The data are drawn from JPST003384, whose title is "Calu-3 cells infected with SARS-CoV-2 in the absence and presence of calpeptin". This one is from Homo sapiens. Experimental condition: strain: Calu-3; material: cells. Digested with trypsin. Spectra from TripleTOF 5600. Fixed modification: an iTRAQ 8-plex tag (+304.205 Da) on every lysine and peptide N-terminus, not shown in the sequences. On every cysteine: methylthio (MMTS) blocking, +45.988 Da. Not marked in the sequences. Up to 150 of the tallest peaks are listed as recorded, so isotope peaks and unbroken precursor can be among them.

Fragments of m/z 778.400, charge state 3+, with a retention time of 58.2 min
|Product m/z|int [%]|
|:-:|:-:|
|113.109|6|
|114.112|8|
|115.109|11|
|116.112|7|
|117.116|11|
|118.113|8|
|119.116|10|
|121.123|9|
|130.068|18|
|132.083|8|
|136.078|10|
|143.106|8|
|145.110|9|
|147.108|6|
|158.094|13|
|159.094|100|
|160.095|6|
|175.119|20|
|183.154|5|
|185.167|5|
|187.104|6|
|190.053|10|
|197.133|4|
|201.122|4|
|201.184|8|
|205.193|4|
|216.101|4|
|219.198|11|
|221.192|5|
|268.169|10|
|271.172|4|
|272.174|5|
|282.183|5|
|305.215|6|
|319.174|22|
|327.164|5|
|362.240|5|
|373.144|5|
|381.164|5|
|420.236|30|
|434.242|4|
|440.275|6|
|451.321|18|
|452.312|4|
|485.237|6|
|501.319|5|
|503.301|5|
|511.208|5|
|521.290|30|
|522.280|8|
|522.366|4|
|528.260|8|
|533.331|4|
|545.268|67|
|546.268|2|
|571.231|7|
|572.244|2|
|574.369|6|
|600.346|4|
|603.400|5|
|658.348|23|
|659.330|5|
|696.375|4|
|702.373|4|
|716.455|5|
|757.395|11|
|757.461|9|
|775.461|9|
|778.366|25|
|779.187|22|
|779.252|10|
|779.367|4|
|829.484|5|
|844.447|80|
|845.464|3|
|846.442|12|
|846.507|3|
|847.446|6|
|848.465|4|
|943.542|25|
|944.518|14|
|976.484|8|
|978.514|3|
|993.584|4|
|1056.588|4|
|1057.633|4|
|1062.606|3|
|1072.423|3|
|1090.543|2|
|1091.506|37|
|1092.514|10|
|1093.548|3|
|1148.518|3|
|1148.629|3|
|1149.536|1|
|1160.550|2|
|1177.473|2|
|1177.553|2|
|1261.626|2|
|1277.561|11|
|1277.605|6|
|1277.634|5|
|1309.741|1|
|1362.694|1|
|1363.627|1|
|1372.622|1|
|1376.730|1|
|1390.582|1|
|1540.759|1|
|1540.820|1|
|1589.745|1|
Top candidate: DTPTQEDWLVSVLPEGSR
Match confidence: very high, 99%
Elemental formula: C95[13C]7H161N26[15N]O35 | Monoisotopic mass: 2332.1854 Da | Share of listed intensity explained: 51% | Protein match: Xaa-Pro aminopeptidase 1 (XPNPEP1, Q9NQW7) | Residues: 99-116 | Species: Homo sapiens
Annotated peaks: 113.109 = reporter ion, 114.112 = reporter ion, 115.109 = reporter ion, 116.112 = reporter ion, 117.116 = reporter ion, 118.113 = reporter ion, 119.116 = reporter ion, 121.123 = reporter ion, 158.094 = y1-NH3, 159.094 = immonium W, 175.119 = y1, 216.101 = y4-NH3++, 319.174 = y3, 327.164 = internal PTQ, 420.236 = b1, 521.290 = b2, 545.268 = y5, 546.268 = y5 M+1, 571.231 = internal PTQED, 658.348 = y6, 844.447 = y8, 976.484 = b6, 1056.588 = y10, 1091.506 = b7, 1092.514 = b7 M+1, 1277.605 = b8